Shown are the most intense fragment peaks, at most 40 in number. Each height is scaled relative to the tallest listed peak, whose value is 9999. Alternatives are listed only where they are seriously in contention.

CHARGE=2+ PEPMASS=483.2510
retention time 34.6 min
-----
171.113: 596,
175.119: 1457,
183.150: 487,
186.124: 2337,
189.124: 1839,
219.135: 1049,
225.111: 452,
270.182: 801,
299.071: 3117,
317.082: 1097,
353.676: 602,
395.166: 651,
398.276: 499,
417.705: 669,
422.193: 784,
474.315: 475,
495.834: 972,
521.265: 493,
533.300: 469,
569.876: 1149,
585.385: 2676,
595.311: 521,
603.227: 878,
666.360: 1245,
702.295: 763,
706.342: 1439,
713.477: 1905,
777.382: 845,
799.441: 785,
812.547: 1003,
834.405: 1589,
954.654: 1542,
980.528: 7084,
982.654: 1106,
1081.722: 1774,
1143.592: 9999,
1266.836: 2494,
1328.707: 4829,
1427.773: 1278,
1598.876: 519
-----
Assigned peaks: 189.12 = y2 +GL; 422.19 = b3 +FHH; 521.27 = b4 +V; 706.34 = b6 +GQ; 353.68 = b6²⁺; 777.38 = b7 +A; 834.41 = b8 +G; 417.71 = b8²⁺; 171.11 = y2-H2O
Suggested sequence: FHHVGQAGL
Certainty: very likely
Chemical formula: C44H64N14O11 | Theoretical neutral mass: 964.4879 Da | Precursor mass error: -0.5 ppm | Share of listed intensity explained: 14% | Cleavages seen: 5 of 8 | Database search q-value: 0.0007 | Measured neutral mass: 964.487 Da

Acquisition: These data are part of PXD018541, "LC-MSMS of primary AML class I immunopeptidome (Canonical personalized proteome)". Sample: Homo sapiens. Conditions of this sample: material: leukemic blasts; clinical group: acute myeloid leukemia; extract: MHC class I peptides. Which protease was used? None; the peptides were measured undigested. Acquisition instrument: Q Exactive HF.